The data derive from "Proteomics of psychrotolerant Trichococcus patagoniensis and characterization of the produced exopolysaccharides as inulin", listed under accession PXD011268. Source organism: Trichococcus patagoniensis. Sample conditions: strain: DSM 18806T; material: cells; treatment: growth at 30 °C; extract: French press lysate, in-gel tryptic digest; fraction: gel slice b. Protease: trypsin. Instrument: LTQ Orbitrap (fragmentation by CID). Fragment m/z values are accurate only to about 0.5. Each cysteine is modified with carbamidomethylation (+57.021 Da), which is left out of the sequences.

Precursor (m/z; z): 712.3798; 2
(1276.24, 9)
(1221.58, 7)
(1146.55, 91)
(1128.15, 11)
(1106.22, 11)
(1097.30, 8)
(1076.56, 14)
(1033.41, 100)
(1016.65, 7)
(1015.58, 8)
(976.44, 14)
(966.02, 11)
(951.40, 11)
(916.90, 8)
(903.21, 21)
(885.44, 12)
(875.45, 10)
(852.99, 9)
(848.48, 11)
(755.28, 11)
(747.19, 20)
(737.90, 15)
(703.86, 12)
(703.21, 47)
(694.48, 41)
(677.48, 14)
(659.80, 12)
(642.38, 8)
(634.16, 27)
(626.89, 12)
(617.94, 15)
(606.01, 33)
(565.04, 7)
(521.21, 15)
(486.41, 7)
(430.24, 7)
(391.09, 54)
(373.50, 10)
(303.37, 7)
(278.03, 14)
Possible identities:
- NYIGQTLITTDGK	very strong
Modified residues: none
Elemental formula: C62H102N16O22
Mass error: +6.7 ppm
Cleavages seen: 7 of 12
Neutral mass: 1422.745 Da
Explained peaks:
| m/z | ion |
|---|---|
| 1033.41 | y10 |
| 1146.55 | y11 |
| 391.09 | b3 |
| 703.21 | prec-H2O++ |
| 634.16 | y6 |
| 903.21 | b8 |
| 747.19 | y7 |
| 521.21 | y5 |
| 278.03 | b2 |
| 976.44 | y9 |
| 677.48 | b6 |
| 885.44 | b8-H2O |
| 848.48 | y8 |
| 875.45 | a8 |
| 430.24 | b4-H2O |